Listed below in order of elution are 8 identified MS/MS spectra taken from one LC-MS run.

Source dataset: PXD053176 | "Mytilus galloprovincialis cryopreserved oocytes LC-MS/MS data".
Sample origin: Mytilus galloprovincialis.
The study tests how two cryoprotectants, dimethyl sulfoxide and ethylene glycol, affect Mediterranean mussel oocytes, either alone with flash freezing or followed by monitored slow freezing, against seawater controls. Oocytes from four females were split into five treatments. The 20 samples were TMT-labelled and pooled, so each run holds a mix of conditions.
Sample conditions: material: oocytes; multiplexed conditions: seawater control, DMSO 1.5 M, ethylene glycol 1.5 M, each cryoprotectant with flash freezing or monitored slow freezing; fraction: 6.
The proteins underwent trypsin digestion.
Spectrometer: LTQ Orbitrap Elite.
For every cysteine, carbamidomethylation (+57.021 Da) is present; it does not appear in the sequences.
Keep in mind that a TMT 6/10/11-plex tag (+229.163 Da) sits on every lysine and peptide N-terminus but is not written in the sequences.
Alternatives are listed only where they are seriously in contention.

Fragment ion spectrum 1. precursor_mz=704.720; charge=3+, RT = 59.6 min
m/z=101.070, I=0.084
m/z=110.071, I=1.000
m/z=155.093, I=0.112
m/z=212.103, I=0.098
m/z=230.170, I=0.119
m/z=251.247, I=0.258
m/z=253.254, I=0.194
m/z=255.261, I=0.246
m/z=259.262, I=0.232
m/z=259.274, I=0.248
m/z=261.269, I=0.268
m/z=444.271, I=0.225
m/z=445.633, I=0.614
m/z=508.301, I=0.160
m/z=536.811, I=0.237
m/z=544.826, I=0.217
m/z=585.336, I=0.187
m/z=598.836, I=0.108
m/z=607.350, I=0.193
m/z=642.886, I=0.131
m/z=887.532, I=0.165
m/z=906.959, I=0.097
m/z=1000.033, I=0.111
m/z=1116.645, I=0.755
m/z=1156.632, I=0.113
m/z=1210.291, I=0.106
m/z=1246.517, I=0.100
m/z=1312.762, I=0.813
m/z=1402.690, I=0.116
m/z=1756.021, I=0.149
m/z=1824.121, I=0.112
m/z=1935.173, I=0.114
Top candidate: KGQDQTPVHQTQSTV (very likely, 90%)
Calculated monoisotopic mass: 2111.1377 Da | Residues the ladder does not order: K1-D4, H9-V15
Fragment annotation:
m/z 101.070: immonium Q
m/z 110.071: immonium H
m/z 230.170: whole tag
m/z 444.271: b4++
m/z 508.301: b5++
m/z 598.836: b7-NH3++
m/z 607.350: b7++
m/z 887.532: b4
m/z 1116.645: b6
m/z 1312.762: b8

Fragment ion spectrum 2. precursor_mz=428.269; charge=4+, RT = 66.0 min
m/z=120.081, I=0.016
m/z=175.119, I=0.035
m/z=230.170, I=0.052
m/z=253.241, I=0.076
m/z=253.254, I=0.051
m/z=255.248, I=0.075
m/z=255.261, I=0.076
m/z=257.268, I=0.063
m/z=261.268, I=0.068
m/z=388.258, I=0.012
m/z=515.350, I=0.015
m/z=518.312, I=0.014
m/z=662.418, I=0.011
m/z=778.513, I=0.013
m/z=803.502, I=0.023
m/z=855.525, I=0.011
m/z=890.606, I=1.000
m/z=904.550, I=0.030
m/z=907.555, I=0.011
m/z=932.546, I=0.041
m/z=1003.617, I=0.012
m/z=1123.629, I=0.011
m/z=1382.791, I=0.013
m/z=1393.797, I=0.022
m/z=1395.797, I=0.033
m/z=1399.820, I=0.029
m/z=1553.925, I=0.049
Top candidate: KSEEVFKR (very likely, 90%)
Calculated monoisotopic mass: 1709.0444 Da | Residues the ladder does not order: S2-E3, V5-K7
Fragment annotation:
m/z 120.081: immonium F
m/z 175.119: y1
m/z 230.170: whole tag
m/z 515.350: y2-NH3
m/z 662.418: y3-NH3
m/z 778.513: y4
m/z 803.502: b3
m/z 855.525: prec++
m/z 904.550: a4
m/z 907.555: y5
m/z 932.546: b4
m/z 1123.629: y7

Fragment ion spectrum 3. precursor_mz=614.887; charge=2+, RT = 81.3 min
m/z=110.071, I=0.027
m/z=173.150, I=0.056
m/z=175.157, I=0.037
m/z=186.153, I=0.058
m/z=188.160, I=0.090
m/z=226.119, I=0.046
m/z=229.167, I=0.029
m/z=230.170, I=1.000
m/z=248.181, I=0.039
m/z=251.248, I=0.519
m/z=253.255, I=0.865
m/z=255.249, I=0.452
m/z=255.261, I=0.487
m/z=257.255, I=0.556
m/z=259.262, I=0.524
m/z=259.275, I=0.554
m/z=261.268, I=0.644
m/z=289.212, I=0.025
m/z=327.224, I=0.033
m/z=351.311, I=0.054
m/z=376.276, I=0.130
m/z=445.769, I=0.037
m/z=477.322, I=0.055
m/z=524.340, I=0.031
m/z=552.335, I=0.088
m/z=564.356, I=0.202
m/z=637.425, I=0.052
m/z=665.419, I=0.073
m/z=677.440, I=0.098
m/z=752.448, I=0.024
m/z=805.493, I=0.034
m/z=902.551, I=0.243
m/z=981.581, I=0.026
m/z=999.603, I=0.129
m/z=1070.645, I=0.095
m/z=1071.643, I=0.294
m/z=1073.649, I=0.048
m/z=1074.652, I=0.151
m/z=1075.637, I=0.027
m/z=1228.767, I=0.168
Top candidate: PPQISTK (very likely, 90%)
Calculated monoisotopic mass: 1227.7593 Da | Residues the ladder does not order: none
Fragment annotation:
m/z 230.170: whole tag
m/z 327.224: b1
m/z 376.276: y1
m/z 477.322: y2
m/z 524.340: a3
m/z 552.335: b3
m/z 564.356: y3
m/z 637.425: a4
m/z 665.419: b4
m/z 677.440: y4
m/z 752.448: b5
m/z 805.493: y5
m/z 902.551: y6
m/z 1228.767: prec

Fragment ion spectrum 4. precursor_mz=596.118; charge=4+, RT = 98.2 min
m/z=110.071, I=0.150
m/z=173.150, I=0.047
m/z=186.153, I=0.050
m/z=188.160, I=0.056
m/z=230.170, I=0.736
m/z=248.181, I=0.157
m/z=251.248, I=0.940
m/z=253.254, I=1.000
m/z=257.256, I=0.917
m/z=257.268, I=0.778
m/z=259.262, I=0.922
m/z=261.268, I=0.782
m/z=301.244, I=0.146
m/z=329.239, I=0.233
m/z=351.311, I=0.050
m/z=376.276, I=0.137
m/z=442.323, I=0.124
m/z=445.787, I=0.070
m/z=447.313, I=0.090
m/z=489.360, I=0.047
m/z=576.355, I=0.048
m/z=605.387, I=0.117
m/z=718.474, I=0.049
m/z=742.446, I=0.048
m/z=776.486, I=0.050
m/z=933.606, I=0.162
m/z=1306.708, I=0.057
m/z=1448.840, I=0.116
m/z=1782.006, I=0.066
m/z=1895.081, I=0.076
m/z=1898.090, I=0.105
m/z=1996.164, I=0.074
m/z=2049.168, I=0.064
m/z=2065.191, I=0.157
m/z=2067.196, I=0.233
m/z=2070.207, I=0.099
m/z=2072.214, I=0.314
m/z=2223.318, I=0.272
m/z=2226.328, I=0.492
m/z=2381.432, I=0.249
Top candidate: VIYLKEEDKEAK (very likely, 90%)
Calculated monoisotopic mass: 2380.4389 Da | Residues the ladder does not order: K5-D8
Fragment annotation:
m/z 230.170: whole tag
m/z 301.244: a1
m/z 329.239: b1
m/z 376.276: y1
m/z 442.323: b2
m/z 447.313: y2
m/z 576.355: y3
m/z 605.387: b3
m/z 718.474: b4
m/z 933.606: y4
m/z 1448.840: b8
m/z 2381.432: prec

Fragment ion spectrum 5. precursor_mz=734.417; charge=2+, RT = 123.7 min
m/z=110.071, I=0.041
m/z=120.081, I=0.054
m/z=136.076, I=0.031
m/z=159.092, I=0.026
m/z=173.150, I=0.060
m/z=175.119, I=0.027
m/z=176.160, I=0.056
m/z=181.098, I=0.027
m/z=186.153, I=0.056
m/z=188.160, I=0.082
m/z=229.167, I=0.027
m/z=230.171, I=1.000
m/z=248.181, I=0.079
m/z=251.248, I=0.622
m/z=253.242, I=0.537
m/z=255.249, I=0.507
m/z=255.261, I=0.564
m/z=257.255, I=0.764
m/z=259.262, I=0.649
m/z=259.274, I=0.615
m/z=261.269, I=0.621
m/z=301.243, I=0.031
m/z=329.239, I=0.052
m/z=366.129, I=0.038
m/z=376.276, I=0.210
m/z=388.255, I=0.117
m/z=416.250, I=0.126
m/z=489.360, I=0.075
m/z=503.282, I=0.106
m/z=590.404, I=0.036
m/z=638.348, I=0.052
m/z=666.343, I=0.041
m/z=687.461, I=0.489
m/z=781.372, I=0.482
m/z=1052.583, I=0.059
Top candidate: WSYDPTLK (near certain, 99%)
Calculated monoisotopic mass: 1466.8175 Da | Residues the ladder does not order: none
Fragment annotation:
m/z 136.076: immonium Y
m/z 159.092: immonium W
m/z 230.171: whole tag
m/z 366.129: internal SYD
m/z 376.276: y1
m/z 388.255: a1
m/z 416.250: b1
m/z 489.360: y2
m/z 503.282: b2
m/z 590.404: y3
m/z 638.348: a3
m/z 666.343: b3
m/z 687.461: y4
m/z 781.372: b4
m/z 1052.583: y7

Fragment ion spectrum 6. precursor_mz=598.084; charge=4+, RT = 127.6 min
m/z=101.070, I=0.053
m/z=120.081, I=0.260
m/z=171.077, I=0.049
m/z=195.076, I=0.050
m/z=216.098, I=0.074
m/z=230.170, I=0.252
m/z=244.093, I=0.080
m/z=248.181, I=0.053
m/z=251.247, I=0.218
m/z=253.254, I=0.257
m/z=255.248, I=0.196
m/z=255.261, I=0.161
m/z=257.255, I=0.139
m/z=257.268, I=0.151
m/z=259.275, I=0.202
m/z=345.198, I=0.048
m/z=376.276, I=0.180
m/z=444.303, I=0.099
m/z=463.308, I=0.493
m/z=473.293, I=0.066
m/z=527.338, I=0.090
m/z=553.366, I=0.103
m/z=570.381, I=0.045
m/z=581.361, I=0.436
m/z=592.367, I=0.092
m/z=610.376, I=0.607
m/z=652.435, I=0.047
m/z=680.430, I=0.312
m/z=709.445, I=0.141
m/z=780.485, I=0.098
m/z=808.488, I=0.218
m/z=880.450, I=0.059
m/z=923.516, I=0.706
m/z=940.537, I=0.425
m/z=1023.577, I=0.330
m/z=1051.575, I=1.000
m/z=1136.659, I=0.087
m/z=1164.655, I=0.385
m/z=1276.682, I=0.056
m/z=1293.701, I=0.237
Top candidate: LTHVQDQLEQTSAVFSK (near certain, 99%)
Calculated monoisotopic mass: 2388.3055 Da | Residues the ladder does not order: L1-T2, Q10-S12
Fragment annotation:
m/z 101.070: immonium Q
m/z 120.081: immonium F
m/z 216.098: internal QD-CO
m/z 230.170: whole tag
m/z 244.093: internal QD
m/z 376.276: y1
m/z 444.303: b2
m/z 463.308: y2
m/z 553.366: a3
m/z 581.361: b3
m/z 592.367: y3-H2O
m/z 610.376: y3
m/z 652.435: a4
m/z 680.430: b4
m/z 709.445: y4
m/z 780.485: y5
m/z 808.488: b5
m/z 923.516: b6
m/z 1023.577: a7
m/z 1051.575: b7
m/z 1136.659: a8
m/z 1164.655: b8
m/z 1276.682: b9-NH3
m/z 1293.701: b9

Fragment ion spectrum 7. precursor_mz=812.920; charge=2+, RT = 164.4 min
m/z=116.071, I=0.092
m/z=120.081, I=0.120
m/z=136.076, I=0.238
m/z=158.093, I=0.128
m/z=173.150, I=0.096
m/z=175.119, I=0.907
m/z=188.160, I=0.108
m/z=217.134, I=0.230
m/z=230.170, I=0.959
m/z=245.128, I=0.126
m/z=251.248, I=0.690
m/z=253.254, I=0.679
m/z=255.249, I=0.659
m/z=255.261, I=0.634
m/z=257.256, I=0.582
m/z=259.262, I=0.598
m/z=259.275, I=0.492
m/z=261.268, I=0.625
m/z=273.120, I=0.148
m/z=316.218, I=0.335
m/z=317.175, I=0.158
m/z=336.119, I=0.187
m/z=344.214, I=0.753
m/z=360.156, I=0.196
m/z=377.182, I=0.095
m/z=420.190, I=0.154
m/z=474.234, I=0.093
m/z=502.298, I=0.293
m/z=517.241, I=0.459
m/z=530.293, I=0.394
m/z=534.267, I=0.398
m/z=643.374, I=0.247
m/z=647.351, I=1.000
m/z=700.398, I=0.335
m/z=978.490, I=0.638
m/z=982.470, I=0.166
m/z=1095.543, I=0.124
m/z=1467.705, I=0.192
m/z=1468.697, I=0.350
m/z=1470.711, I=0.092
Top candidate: NWLGYDLPFDR (near certain, 99%)
Calculated monoisotopic mass: 1623.8248 Da | Residues the ladder does not order: Y5-D6, P8-D10
Fragment annotation:
m/z 120.081: immonium F
m/z 136.076: immonium Y
m/z 158.093: y1-NH3
m/z 175.119: y1
m/z 217.134: internal PF-CO
m/z 230.170: whole tag
m/z 245.128: internal PF
m/z 273.120: y2-NH3
m/z 316.218: a1
m/z 336.119: internal GYD
m/z 344.214: b1
m/z 360.156: internal PFD
m/z 420.190: y3-NH3
m/z 502.298: a2
m/z 517.241: y4-NH3
m/z 530.293: b2
m/z 534.267: y4
m/z 643.374: b3
m/z 647.351: y5
m/z 700.398: b4
m/z 978.490: b6
m/z 982.470: y8
m/z 1095.543: y9

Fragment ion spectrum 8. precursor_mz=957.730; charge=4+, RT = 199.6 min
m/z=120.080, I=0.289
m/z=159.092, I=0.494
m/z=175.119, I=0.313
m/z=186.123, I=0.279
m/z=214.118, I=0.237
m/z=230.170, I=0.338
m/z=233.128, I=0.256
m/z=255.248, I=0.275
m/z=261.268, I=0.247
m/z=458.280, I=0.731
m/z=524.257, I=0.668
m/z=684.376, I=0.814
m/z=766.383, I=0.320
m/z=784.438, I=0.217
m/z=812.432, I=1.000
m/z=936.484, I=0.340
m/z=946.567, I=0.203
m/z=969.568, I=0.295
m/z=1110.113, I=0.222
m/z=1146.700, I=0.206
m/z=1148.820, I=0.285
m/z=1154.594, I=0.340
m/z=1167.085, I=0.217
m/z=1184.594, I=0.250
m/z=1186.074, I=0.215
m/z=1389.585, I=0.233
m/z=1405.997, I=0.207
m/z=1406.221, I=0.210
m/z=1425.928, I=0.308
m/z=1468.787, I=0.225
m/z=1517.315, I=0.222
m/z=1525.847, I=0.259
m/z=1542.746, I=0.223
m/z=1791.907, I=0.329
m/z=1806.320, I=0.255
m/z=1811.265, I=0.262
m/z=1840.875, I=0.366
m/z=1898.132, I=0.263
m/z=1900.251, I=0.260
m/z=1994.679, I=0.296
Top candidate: LDPEQWGVNVQPYSGSPANFEVFTGLLEPHDR (very likely, 90%)
Calculated monoisotopic mass: 3826.8794 Da | Residues the ladder does not order: L1-D2, P3-E4, W6-V8, N9-V22, F23-T24, G25-L26, L27-E28, P29-D31
Fragment annotation:
m/z 120.080: immonium F
m/z 159.092: immonium W
m/z 175.119: y1
m/z 186.123: internal VN-CO
m/z 214.118: internal VN
m/z 230.170: whole tag
m/z 458.280: b2
m/z 524.257: y4
m/z 684.376: b4
m/z 766.383: y6
m/z 784.438: a5
m/z 812.432: b5
m/z 936.484: y8
m/z 1154.594: b8
m/z 1184.594: y10
m/z 1542.746: y13-NH3